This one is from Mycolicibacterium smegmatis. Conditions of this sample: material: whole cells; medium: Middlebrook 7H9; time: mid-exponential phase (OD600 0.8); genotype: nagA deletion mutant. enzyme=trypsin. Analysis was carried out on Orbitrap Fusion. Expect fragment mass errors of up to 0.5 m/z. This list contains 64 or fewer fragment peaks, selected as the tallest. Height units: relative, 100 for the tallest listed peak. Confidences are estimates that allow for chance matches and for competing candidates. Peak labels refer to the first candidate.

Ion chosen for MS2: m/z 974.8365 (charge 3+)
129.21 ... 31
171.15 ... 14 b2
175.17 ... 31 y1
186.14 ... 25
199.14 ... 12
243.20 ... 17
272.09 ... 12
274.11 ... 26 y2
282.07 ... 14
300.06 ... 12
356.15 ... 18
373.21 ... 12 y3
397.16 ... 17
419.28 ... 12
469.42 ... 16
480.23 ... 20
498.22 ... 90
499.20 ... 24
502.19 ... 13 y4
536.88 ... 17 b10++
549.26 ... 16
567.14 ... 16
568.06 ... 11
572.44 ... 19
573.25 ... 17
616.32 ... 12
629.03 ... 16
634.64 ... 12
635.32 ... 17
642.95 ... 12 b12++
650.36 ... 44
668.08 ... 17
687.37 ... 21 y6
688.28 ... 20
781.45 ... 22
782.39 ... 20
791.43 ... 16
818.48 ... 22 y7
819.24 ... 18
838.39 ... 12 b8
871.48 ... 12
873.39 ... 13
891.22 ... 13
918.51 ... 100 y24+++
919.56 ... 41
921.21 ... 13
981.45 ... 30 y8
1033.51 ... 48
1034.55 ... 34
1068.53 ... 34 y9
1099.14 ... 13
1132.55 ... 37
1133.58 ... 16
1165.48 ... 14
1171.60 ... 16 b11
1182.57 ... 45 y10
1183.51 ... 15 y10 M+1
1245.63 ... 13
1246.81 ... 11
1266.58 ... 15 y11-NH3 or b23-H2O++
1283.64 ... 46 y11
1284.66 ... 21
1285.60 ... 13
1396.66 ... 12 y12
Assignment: LGKPEELASM[Oxidation]VIELITNSYMNAEVVR, probability 0.99
Modified residues: oxidation on M10
Intensity explained: 35%
Observed mass: 2921.488 Da
Order not shown by the fragments: L1-G2, K3-A8, S9-M10, E13-L14, N21-A22